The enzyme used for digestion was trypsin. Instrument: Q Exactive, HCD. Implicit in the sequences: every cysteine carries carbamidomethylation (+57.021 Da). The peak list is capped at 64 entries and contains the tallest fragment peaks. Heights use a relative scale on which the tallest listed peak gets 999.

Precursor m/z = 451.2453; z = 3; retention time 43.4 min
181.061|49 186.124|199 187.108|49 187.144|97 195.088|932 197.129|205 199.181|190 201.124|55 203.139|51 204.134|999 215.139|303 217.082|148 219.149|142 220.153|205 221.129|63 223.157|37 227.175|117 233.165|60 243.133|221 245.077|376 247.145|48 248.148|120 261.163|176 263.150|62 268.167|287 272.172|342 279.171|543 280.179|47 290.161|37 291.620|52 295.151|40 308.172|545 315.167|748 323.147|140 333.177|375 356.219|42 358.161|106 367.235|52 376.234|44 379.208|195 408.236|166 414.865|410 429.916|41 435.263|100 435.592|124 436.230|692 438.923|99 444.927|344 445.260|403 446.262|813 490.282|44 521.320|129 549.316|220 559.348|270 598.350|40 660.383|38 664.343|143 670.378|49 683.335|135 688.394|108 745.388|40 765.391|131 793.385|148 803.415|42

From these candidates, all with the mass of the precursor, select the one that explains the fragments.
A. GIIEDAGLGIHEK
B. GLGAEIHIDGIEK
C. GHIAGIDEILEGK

GHIAGIDEILEGK, candidate C. b and y ions matched: 0 for A, 1 for B and 14 for C.

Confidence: high, 99%
Fragment assignments:
- 186.124: y2-H2O
- 187.108: y2-NH3
- 195.088: b2
- 199.181: IL-CO internal
- 204.134: y2
- 215.139: EI-CO internal
- 217.082: DE-CO internal
- 227.175: IL internal
- 243.133: EI internal
- 245.077: DE internal
- 280.179: y5 2+
- 290.161: b3-H2O
- 308.172: b3
- 315.167: y3-H2O
- 333.177: y3
- 356.219: EIL internal
- 358.161: IDE internal
- 379.208: b4
- 408.236: a5
- 436.230: b5
- 446.262: y4
- 521.320: a6
- 549.316: b6
- 559.348: y5
- 664.343: b7
- 670.378: y6-H2O
- 688.394: y6
- 765.391: a8
- 793.385: b8
- 803.415: y7